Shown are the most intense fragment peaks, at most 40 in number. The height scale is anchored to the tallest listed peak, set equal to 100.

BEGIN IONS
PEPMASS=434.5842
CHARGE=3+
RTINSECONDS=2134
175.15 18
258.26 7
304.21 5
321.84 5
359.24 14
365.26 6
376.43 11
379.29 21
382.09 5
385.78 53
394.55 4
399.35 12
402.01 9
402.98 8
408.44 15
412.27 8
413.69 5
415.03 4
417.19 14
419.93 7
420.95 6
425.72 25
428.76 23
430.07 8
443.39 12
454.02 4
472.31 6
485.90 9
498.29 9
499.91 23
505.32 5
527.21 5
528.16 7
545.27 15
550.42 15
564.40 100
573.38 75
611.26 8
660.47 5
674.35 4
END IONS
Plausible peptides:
1) [TMT6plex]-ERLEQLER, 99%
Cleavages seen: 7 of 7
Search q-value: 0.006
Protein match: Protein enabled homolog (Enah, Q03173)
Position in protein: 236-243
Organism: Mus musculus
Precursor neutral mass: 1300.731 Da
Residues the ladder does not order: none
Peak annotations: 564.40 b7²⁺ | 428.76 precursor-H2O³⁺ | 499.91 b6²⁺ | 379.29 b4²⁺ | 175.15 y1 | 545.27 y4 | 359.24 b1 | 417.19 y3 | 443.39 b5²⁺ | 498.29 b2-NH3 | 258.26 b2²⁺ | 472.31 y7²⁺ | 304.21 y2 | 674.35 y5

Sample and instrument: The sample comes from Mus musculus. For digestion, trypsin was used. For these spectra the fragmentation method was CID. Low-resolution MS/MS; allow 0.5 m/z on fragment masses.